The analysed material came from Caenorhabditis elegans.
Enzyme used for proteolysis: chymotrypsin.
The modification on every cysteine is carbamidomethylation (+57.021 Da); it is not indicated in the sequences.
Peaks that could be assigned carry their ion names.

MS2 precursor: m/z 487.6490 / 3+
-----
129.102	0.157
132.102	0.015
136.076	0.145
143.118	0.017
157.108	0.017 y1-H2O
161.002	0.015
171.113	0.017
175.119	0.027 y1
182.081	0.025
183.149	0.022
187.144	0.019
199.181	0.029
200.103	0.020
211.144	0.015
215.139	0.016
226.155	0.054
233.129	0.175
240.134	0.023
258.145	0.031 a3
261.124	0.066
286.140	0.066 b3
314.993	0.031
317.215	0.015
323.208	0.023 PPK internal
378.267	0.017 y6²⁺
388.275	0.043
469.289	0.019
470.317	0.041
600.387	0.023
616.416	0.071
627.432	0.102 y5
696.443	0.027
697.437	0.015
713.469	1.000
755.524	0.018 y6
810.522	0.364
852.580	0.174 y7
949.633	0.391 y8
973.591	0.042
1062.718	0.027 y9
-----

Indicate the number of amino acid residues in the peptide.
It contains 13 residues.

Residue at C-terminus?
Arginine, R.

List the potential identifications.
DGIILPPKPKVKR
Conf.: 0.99
Other contenders: none

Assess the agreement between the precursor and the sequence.
+0.9 ppm, based on a calculated m/z of 487.6486.